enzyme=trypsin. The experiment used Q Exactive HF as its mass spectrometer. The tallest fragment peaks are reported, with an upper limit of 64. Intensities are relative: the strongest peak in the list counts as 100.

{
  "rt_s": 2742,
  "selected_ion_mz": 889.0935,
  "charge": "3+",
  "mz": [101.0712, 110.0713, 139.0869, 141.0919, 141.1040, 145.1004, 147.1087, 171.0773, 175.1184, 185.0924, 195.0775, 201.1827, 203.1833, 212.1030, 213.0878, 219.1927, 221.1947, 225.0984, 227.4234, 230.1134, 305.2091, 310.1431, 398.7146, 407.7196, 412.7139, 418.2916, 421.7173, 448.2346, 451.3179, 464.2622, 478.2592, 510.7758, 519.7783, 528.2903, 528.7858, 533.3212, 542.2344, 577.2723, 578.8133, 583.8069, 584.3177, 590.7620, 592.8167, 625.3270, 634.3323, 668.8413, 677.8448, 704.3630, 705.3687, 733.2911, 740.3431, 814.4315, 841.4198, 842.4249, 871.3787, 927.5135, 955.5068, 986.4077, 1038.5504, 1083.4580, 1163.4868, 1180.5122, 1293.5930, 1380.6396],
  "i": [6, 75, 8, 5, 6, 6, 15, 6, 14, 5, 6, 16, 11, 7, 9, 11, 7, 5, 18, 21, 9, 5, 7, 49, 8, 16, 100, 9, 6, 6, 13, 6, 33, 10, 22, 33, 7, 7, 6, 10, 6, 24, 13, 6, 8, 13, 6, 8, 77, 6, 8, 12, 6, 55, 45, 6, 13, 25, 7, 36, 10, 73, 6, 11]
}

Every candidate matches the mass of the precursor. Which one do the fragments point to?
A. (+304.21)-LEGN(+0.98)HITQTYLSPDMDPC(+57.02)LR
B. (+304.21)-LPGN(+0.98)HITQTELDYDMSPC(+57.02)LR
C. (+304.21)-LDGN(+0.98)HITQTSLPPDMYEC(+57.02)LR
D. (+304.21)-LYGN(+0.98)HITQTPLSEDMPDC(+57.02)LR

Option: C; peptide: (+304.21)-LDGN(+0.98)HITQTSLPPDMYEC(+57.02)LR. The matched b and y ions number 3 for A, 3 for B, 21 for C and 3 for D.

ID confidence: 0.98
Identified fragments: 101.07 Imm-Q; 110.07 Imm-H; 175.12 y1; 185.09 internal PD-CO; 212.10 internal TQ-H2O; 213.09 internal PD; 230.11 internal TQ; 412.71 b5-H2O^2+; 418.29 b1; 421.72 b5^2+; 448.23 y3; 478.26 b6^2+; 519.78 b7-H2O^2+; 528.79 b7^2+; 533.32 b2; 542.23 y8^2+; 577.27 y4; 583.81 b8-H2O^2+; 590.76 y9^2+; 592.82 b8^2+; 634.33 b9-H2O^2+; 677.84 b10-H2O^2+; 705.37 b4; 740.34 y5; 814.43 a5; 842.42 b5; 871.38 y6; 927.51 a6; 955.51 b6; 986.41 y7; 1038.55 b7-H2O; 1083.46 y8; 1163.49 y9-NH3; 1180.51 y9; 1293.59 y10; 1380.64 y11